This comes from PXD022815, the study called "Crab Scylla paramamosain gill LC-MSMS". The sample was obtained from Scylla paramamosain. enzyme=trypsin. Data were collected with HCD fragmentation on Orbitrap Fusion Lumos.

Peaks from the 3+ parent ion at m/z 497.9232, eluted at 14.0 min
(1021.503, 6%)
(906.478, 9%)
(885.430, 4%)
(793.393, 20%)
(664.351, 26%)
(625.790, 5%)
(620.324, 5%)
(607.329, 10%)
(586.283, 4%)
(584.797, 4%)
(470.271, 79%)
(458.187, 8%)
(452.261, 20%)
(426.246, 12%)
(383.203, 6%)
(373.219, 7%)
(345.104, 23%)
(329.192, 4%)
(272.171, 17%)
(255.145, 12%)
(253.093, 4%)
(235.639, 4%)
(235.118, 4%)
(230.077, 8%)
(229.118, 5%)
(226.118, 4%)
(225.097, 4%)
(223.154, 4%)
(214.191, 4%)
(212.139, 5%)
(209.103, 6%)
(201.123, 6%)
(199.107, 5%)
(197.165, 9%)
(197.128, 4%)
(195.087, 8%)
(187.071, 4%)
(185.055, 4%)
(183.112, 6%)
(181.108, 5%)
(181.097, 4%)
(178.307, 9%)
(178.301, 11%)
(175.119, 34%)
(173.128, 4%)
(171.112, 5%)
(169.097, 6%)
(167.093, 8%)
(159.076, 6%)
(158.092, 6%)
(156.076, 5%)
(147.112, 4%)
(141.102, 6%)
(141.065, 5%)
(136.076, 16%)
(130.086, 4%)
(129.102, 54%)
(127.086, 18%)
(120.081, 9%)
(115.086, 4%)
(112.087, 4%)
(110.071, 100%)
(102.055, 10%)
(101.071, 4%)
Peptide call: KIDNDLEGHPTPR
Confidence: 0.99
Modifications: none; Explained intensity: 66%; Bonds covered: 10 of 12; Taxon: Scylla paramamosain; Precursor neutral mass: 1490.748 Da; Order taken from the database: K1-I2, D3-N4
Fragment matches:
| m/z | ion |
|---|---|
| 102.055 | imm(E) |
| 110.071 | imm(H) |
| 112.087 | imm(R-NH3) |
| 158.092 | y1-NH3 |
| 159.076 | int. EG-CO |
| 167.093 | int. GH-CO |
| 171.112 | int. PT-CO |
| 175.119 | y1 |
| 181.097 | int. PT-H2O |
| 187.071 | int. EG |
| 195.087 | int. GH |
| 199.107 | int. PT |
| 201.123 | int. ID-CO |
| 214.191 | a2 |
| 229.118 | int. ID |
| 230.077 | int. DN |
| 235.118 | int. HP |
| 235.639 | y4 2+ |
| 255.145 | y2-NH3 |
| 272.171 | y2 |
| 345.104 | int. DND |
| 373.219 | y3 |
| 452.261 | y4-H2O |
| 458.187 | int. IDND |
| 470.271 | y4 |
| 586.283 | b5 |
| 607.329 | y5 |
| 625.790 | y11 2+ |
| 664.351 | y6 |
| 793.393 | y7 |
| 885.430 | b8 |
| 906.478 | y8 |
| 1021.503 | y9 |